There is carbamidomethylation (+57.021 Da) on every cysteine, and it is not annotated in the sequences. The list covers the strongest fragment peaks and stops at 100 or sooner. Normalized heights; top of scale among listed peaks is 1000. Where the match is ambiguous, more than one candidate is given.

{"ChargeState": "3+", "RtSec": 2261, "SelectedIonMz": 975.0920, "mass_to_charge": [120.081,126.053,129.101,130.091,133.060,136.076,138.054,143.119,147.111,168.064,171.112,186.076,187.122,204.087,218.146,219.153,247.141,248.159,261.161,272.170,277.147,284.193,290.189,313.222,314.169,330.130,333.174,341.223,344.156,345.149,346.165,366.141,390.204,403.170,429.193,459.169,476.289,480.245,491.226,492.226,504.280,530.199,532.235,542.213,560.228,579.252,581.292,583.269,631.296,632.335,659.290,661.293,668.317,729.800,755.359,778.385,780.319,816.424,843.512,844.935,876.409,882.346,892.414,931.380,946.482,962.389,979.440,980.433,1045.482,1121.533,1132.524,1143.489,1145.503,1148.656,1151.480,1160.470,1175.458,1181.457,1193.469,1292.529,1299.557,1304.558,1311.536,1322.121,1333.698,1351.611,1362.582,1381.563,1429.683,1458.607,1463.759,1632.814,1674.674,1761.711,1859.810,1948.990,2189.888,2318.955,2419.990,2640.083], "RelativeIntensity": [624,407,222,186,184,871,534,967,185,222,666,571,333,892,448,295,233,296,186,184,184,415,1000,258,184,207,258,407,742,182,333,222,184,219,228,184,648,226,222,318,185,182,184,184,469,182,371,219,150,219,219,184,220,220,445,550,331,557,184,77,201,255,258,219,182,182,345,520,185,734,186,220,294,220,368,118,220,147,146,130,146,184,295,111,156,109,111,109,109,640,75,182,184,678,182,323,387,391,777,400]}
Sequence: GILGYTEDDVVSTDFCGDSHSSTFDAK (secure)
Formula: C124H183N31O49S
Calculated monoisotopic mass: 2922.2502 Da
Share of listed intensity explained: 44%
Backbone bonds with an ion: 21 of 26
Residues whose order the peaks leave open: G1-I2, T13-D14, G17-D18
Peak assignments:
147.111	y1
218.146	y2
333.174	y3
480.245	y4
581.292	y5
668.317	y6
755.359	y7
892.414	y8
979.440	y9
1151.480	y11
1311.536	y12
1458.607	y13
729.800	y13^2+
1674.674	y15
1761.711	y16
980.433	y18^2+
2189.888	y20
2318.955	y21
2419.990	y22
2640.083	y24
171.112	b2
284.193	b3
341.223	b4
504.280	b5
129.101	y1-H2O
1045.482	b10-H2O
143.119	a2
313.222	a4
476.289	a5
314.169	internal DVV
330.130	internal DDV
459.169	internal EDDV
120.081	F immonium
136.076	Y immonium

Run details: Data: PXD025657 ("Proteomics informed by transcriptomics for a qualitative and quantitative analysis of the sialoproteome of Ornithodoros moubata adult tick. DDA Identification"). The analysed material came from Ornithodoros moubata. Conditions of this sample: material: saliva; time: adult. The digestion used trypsin. MS/MS acquired on TripleTOF 6600.